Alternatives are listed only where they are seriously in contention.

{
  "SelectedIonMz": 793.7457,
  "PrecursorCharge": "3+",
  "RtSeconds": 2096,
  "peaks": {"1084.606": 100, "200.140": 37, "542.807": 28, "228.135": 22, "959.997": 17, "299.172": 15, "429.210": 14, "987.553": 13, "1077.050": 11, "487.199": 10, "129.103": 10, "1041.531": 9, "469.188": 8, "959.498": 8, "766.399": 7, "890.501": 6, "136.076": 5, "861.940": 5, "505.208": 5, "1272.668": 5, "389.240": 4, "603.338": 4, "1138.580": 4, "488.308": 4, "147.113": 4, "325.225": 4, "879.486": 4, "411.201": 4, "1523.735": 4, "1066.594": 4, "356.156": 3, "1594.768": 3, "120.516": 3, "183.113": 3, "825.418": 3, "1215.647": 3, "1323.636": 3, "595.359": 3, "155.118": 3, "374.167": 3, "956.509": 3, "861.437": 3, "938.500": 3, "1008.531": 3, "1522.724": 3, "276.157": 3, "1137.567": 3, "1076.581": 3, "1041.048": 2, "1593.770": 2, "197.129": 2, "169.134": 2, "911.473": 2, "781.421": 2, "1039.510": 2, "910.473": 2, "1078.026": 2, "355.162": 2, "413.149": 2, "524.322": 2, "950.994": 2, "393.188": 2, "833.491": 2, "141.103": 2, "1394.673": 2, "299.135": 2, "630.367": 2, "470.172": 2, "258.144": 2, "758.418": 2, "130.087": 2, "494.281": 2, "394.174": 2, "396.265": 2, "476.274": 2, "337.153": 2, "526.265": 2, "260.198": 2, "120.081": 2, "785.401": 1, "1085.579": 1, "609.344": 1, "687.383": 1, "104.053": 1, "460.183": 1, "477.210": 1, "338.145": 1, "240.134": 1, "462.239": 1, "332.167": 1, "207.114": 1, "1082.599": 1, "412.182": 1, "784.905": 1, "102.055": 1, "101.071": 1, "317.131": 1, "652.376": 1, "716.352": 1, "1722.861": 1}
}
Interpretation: NIAYPVKAGAAGEEELYDVLEK
Reliability: confident, 99%
Bonds covered: 17 of 21 | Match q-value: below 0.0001 | From protein: Glutamine synthetase (glnA, O59648) | Protein's organism: Methanococcus maripaludis
Fragment matches: 102.055 is imm(E), 129.103 is y_1-H2O, 130.087 is y_1-NH3, 136.076 is imm(Y), 147.113 is y_1, 200.140 is a_2, 228.135 is b_2, 258.144 is y_2-H2O, 276.157 is y_2, 299.172 is b_3, 325.225 is int PVK, 389.240 is y_3, 396.265 is int PVKA, 462.239 is b_4, 488.308 is y_4, 524.322 is int PVKAGA, 603.338 is y_5, 766.399 is y_6, 861.437 is y_16++, 861.940 is y_16++ M+1, 879.486 is y_7, 959.498 is y_18++, 959.997 is y_18++ M+1, 1008.531 is y_8, 1137.567 is y_9, 1323.636 is y_11, 1394.673 is y_12, 1522.724 is y_14, 1523.735 is y_14 M+1, 1593.770 is y_15, 1594.768 is y_15 M+1

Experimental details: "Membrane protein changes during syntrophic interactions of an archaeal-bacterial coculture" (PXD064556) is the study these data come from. The study's record names Nitratidesulfovibrio vulgaris str. Hildenborough and Methanococcus maripaludis S2. Sample details: treatment: monoculture; material: whole cells; medium: CCMA medium, anaerobic, 37 °C; time: stationary phase. Enzymatic digestion was performed using trypsin. Acquisition: HCD on Orbitrap Exploris 480.